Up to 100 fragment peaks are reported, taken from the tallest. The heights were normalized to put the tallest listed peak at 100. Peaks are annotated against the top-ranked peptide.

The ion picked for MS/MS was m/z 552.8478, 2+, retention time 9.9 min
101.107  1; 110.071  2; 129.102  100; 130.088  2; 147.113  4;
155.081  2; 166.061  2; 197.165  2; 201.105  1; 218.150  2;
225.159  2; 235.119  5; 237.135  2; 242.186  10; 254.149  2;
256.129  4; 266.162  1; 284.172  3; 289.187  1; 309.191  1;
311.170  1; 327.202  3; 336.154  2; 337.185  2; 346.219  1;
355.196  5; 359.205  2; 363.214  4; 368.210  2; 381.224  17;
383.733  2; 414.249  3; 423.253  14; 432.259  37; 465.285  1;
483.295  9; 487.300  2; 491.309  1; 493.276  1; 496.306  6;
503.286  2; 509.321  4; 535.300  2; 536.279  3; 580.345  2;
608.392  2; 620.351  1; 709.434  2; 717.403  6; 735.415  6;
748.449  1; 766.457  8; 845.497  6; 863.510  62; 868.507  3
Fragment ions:
147.11 y(1) +K
284.17 y(2) +H
381.22 y(3) +P
509.32 y(4) +K
608.39 y(5) +V
709.43 y(6) +T
766.46 y(7) +G
383.73 y(7)(2+)
863.51 y(8) +P
432.26 y(8)(2+)
496.31 y(9)(2+) +K
242.19 b(2) +IK
129.10 y(1)-H2O
130.09 y(1)-NH3
266.16 y(2)-H2O
363.21 y(3)-H2O
491.31 y(4)-H2O
346.22 y(6)-H2O(2+)
748.45 y(7)-H2O
845.50 y(8)-H2O
423.25 y(8)-H2O(2+)
487.30 y(9)-H2O(2+)
225.16 b(2)-NH3
155.08 int. PG
235.12 int. PH
256.13 int. PGT
355.20 int. PGTV
483.30 int. PGTVK
580.35 int. PGTVKP
101.11 K immonium
110.07 H immonium
Top candidate: IKPGTVKPHK
Probability correct: 99%
Chemical formula: C51H89N15O12 | Calculated mass: 1103.6815 Da | Error: -0.4 ppm | Source protein: Elongation factor Tu (tuf, B2UQY9) | Organism: Akkermansia muciniphila | Measured neutral mass: 1103.681 Da | Termini: one end was not made by the enzyme | Residues whose order the peaks leave open: none

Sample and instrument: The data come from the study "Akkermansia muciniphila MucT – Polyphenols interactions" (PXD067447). Organism: Akkermansia muciniphila ATCC BAA-835. Peptides were produced with trypsin as the protease. Acquisition: HCD on Orbitrap Exploris 480.